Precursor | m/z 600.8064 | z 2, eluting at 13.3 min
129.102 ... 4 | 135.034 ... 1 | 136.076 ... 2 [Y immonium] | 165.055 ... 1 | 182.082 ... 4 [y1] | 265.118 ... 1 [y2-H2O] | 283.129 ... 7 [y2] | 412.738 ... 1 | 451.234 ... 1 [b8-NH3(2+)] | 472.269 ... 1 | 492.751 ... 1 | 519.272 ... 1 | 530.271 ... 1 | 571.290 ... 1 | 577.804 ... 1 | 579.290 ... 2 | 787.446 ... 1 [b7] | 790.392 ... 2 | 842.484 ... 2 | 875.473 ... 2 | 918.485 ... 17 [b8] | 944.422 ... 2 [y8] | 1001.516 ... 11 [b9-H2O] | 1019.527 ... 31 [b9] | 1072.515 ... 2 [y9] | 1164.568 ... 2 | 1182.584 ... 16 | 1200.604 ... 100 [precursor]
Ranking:
1) KKKNNSSMTY [0.99]
Molecular formula: C50H85N15O17S
Precursor mass error: +1.2 ppm
Backbone bonds with an ion: 5 of 9
Source protein: ETS homologous factor (EHF, Q9NZC4)
Observed mass: 1199.598 Da
Residues the ladder does not order: K3-S7

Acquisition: Species: Homo sapiens. Undigested sample; no protease applied. Source instrument: Orbitrap Ascend.